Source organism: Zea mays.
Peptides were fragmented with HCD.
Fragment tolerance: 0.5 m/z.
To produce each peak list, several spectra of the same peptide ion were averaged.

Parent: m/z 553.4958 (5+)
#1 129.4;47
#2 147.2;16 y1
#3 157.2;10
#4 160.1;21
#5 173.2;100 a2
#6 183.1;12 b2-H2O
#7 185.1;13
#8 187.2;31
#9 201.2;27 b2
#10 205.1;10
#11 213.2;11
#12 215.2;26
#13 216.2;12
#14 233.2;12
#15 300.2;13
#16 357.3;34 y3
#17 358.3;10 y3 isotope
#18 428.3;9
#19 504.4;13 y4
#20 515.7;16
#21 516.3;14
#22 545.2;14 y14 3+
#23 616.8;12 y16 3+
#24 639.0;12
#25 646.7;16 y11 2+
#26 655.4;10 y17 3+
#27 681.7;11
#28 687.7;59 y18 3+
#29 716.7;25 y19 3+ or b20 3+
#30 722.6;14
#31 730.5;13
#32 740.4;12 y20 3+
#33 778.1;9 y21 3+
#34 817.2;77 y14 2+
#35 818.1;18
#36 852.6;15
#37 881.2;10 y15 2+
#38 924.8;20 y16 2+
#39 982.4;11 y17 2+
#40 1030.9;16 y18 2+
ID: TVMTLASPDSKPEDLNRPGHIFPLK
Certainty: 0.99
Other possibilities: n/a
Mods: none
Monoisotopic mass: 2762.4425 Da
Intensity explained: 61%
Bonds covered: 12 of 24
Residues the ladder does not order: T1-V2, M3-T4, A6-S7, P12-D14, L15-I21, P23-L24